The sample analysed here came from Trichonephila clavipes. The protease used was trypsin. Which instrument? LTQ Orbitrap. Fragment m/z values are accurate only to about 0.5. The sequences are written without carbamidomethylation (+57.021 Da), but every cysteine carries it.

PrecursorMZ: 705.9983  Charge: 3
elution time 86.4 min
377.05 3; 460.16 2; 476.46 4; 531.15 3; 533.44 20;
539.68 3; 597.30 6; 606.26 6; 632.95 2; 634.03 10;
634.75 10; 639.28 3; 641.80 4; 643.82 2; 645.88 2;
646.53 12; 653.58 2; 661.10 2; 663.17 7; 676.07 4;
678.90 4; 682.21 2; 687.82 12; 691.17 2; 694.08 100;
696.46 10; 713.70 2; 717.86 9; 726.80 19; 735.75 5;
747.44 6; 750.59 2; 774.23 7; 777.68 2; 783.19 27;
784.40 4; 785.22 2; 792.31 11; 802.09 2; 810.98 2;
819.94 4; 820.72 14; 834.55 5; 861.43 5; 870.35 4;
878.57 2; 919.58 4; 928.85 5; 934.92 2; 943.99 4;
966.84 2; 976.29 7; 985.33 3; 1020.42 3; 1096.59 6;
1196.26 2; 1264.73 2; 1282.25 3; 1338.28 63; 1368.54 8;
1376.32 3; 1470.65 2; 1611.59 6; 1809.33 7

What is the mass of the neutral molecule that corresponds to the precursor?
The calculation (m/z − 1.00728) × 3 returns 2114.973 Da.

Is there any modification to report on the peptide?
Yes, it is modified: oxidation on M12.

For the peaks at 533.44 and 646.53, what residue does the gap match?
Observed difference: 113.09. Matching residue: leucine or isoleucine (L/I). Residue mass: 113.08.

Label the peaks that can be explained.
476.46 = y4 | 533.44 = y5 | 646.53 = y6 | 747.44 = y7 | 834.55 = y8 | 1096.59 = y10 | 606.26 = y11^2+ | 663.17 = y12^2+ | 819.94 = y15^2+ | 943.99 = y17^2+ | 1020.42 = b10 | 641.80 = b12^2+ | 1470.65 = b14 | 597.30 = y11-18^2+ | 717.86 = y13-18^2+ | 861.43 = y16-18^2+ | 632.95 = b12-18^2+ | 783.19 = b15-18^2+ | 726.80 = y13^2+ or b14-18^2+ | 792.31 = b8 or b15^2+

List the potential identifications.
TGAFTADQLDDM[Oxidation]STIGDTLK
P(correct): 85%
Close rivals: TGAFTADQLDDM[Oxidation]STIGDTIK (confidence 15%)
The sequence fits with Ile and with Leu.

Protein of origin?
Major ampullate spidroin 1A variant 3 (MaSp1A3, A0A8X7BJJ3), residues 49 to 68 (shared; other genes: 5).

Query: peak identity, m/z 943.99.
Assignment for m/z 943.99: y17^2+, i.e. the last 17 residues (FTADQLDDMSTIGDTLK), charge 2+.